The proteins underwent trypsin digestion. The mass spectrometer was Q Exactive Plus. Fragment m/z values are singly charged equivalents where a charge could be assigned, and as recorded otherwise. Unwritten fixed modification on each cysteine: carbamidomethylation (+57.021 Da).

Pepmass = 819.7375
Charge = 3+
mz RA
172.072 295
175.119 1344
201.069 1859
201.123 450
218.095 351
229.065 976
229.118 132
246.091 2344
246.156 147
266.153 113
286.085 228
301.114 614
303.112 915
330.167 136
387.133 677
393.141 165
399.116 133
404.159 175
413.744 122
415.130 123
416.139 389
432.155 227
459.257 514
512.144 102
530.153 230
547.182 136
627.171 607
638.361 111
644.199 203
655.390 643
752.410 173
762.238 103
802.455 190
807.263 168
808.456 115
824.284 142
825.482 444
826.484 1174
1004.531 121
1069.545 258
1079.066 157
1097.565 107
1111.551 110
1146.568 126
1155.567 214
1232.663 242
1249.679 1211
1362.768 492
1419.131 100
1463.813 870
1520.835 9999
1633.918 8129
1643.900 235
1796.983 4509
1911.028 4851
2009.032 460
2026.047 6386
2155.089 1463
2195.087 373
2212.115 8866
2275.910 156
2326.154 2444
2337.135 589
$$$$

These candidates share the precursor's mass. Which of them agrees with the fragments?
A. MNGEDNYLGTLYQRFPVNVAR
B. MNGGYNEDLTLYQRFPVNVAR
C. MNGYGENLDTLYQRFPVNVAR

Best fit: A

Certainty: almost certain, 99%
Peak labels:
mz,ion
172.072,NG internal
175.119,y_1
218.095,a_2
229.065,b_2-NH3
246.091,b_2
246.156,y_2
286.085,b_3-NH3
301.114,NGE internal
303.112,b_3
393.141,DNY internal
404.159,a_4
415.130,b_4-NH3
416.139,NGED internal
432.155,b_4
530.153,b_5-NH3
547.182,b_5
638.361,y_6-NH3
644.199,b_6-NH3
655.390,y_6
752.410,y_13-NH3^2+
802.455,y_7
807.263,b_7-NH3
808.456,y_14-H2O^2+
824.284,b_7
1004.531,y_17-H2O^2+
1069.545,y_18-NH3^2+
1097.565,y_19-H2O^2+
1232.663,y_10-NH3
1249.679,y_10
1362.768,y_11
1463.813,y_12
1520.835,y_13
1633.918,y_14
1796.983,y_15
1911.028,y_16
2009.032,y_17-NH3
2026.047,y_17
2155.089,y_18
2195.087,y_19-NH3
2212.115,y_19
2326.154,y_20